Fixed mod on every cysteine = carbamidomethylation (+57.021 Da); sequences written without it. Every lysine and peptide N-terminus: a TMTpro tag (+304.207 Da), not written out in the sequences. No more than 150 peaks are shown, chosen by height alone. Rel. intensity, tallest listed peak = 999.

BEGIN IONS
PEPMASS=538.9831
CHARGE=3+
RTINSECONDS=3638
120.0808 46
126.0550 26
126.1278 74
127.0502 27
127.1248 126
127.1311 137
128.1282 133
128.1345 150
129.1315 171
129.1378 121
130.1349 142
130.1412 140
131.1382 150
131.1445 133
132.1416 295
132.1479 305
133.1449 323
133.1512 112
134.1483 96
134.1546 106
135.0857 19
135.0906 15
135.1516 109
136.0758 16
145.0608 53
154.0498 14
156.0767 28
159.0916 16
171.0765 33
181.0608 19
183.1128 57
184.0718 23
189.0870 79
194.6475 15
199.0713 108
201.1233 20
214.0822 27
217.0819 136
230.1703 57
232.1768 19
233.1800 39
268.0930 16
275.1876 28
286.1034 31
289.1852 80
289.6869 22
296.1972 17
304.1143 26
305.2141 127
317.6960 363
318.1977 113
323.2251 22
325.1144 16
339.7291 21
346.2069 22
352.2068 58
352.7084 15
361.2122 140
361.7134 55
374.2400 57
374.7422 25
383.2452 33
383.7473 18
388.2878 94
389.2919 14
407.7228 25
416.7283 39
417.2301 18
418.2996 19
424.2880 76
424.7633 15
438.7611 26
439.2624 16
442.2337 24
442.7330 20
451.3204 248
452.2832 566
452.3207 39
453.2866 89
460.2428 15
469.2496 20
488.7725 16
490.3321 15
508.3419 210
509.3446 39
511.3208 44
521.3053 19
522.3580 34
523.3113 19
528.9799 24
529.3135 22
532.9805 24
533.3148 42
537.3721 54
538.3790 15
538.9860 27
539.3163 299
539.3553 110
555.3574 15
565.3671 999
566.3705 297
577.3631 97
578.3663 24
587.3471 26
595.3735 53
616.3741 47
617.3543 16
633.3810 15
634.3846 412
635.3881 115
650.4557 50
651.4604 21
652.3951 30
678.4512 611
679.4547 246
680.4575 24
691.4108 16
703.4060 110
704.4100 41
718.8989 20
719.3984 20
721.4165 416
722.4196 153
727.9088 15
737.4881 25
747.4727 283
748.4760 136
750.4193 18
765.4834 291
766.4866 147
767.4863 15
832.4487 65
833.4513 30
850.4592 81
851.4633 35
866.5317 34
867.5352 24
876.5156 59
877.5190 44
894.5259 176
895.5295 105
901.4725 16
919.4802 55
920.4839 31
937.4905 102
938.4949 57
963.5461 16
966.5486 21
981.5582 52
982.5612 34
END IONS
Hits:
  FLLSESGS[-18.0106]GK, probability 0.85
  anything else, probability 0.15
Modified residues: dehydration on S8
Formula: C61[13C]14H121N13[15N]4O21
Calculated monoisotopic mass: 1613.9274 Da
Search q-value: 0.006
Protein match: Hexokinase-1 (Hk1, P17710)
Observed mass: 1613.927 Da
Ion assignments: [(120.0808, "imm F"), (126.1278, "reporter ion"), (127.0502, "internal GS[-18.0106]"), (127.1248, "reporter ion"), (127.1311, "reporter ion"), (128.1282, "reporter ion"), (128.1345, "reporter ion"), (129.1315, "reporter ion"), (129.1378, "reporter ion"), (130.1349, "reporter ion"), (130.1412, "reporter ion"), (131.1382, "reporter ion"), (131.1445, "reporter ion"), (132.1416, "reporter ion"), (132.1479, "reporter ion"), (133.1449, "reporter ion"), (133.1512, "reporter ion"), (134.1483, "reporter ion"), (134.1546, "reporter ion"), (135.1516, "reporter ion"), (145.0608, "internal SG"), (183.1128, "internal LS-H2O"), (184.0718, "internal GS[-18.0106]G"), (189.0870, "internal SE-CO"), (199.0713, "internal SE-H2O"), (201.1233, "internal LS"), (214.0822, "internal SGS[-18.0106]"), (217.0819, "internal SE"), (286.1034, "internal SES-H2O"), (289.1852, "y3^2+"), (289.6869, "y3^2+ isotope"), (304.1143, "internal SES"), (305.2141, "whole tag"), (317.6960, "y4^2+"), (318.1977, "y4^2+ isotope"), (352.2068, "y5-H2O^2+"), (352.7084, "y5-H2O^2+ isotope"), (361.2122, "y5^2+"), (361.7134, "y5^2+ isotope"), (416.7283, "y6-H2O^2+"), (417.2301, "y6-H2O^2+ isotope"), (424.2880, "a1"), (451.3204, "y1"), (452.2832, "b1"), (452.3207, "y1 isotope"), (453.2866, "b1 isotope"), (460.2428, "y7-H2O^2+"), (469.2496, "y7^2+"), (490.3321, "y2-H2O"), (508.3419, "y2"), (509.3446, "y2 isotope"), (532.9805, "parent-H2O^3+"), (533.3148, "parent-H2O^3+ isotope"), (537.3721, "a2"), (538.3790, "a2 isotope"), (538.9860, "parent^3+"), (565.3671, "b2"), (566.3705, "b2 isotope"), (577.3631, "y3"), (578.3663, "y3 isotope"), (616.3741, "y4-H2O"), (617.3543, "y4-NH3"), (634.3846, "y4"), (635.3881, "y4 isotope"), (650.4557, "a3"), (651.4604, "a3 isotope"), (678.4512, "b3"), (679.4547, "b3 isotope"), (680.4575, "b3 2nd isotope"), (703.4060, "y5-H2O"), (704.4100, "y5-H2O isotope"), (721.4165, "y5"), (722.4196, "y5 isotope"), (737.4881, "a4"), (747.4727, "b4-H2O"), (748.4760, "b4-H2O isotope"), (765.4834, "b4"), (766.4866, "b4 isotope"), (767.4863, "b4 2nd isotope"), (832.4487, "y6-H2O"), (833.4513, "y6-H2O isotope"), (850.4592, "y6"), (851.4633, "y6 isotope"), (866.5317, "a5"), (867.5352, "a5 isotope"), (876.5156, "b5-H2O"), (877.5190, "b5-H2O isotope"), (894.5259, "b5"), (895.5295, "b5 isotope"), (919.4802, "y7-H2O"), (920.4839, "y7-H2O isotope"), (937.4905, "y7"), (938.4949, "y7 isotope"), (963.5461, "b6-H2O"), (981.5582, "b6"), (982.5612, "b6 isotope")]

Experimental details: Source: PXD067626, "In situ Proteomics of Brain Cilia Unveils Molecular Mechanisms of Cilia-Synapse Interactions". This sample is of Mus musculus origin. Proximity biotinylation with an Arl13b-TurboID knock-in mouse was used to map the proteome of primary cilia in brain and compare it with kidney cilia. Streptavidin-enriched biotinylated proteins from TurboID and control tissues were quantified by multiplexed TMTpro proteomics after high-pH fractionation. Conditions of this sample: extract: streptavidin-enriched biotinylated proteins; fraction: fraction 9. Digestion was done with trypsin. Peptides were fragmented with HCD.